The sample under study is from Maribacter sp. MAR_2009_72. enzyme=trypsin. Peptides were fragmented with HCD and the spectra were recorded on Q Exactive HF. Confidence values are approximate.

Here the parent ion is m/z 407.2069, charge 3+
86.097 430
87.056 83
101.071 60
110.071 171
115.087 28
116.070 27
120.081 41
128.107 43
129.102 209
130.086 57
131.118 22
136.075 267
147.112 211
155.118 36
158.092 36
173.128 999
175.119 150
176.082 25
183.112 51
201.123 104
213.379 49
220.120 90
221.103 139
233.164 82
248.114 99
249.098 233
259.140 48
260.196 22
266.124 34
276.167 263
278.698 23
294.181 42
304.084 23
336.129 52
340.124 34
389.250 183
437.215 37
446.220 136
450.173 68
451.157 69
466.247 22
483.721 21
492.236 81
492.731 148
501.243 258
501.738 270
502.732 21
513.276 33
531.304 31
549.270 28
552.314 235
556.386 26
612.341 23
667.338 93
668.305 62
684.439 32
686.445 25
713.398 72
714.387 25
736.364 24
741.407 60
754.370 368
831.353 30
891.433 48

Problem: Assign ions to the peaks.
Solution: 175.119: y1; 276.167: y2; 389.250: y3; 552.314: y4; 667.338: y5; 754.370: y6; 891.433: y7; 446.220: y7 2+; 201.123: b2; 466.247: b4; 668.305: b6; 831.353: b7; 158.092: y1-NH3; 259.140: y2-NH3; 736.364: y6-H2O; 437.215: y7-H2O 2+; 501.243: y8-H2O 2+; 501.738: y8-NH3 2+; 183.112: b2-H2O; 173.128: a2; 266.124: internal-QH; 340.124: internal-HSD; 86.097: L/I immonium; 101.071: Q immonium; 110.071: H immonium; 136.075: Y immonium

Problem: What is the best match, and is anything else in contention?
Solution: SLQHSDYITR (confidence 99%)

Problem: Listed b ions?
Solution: b2, b4, b6 and b7.

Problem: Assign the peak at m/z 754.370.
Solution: m/z 754.370, ion y6, the last 6 residues (SDYITR), charge 1+.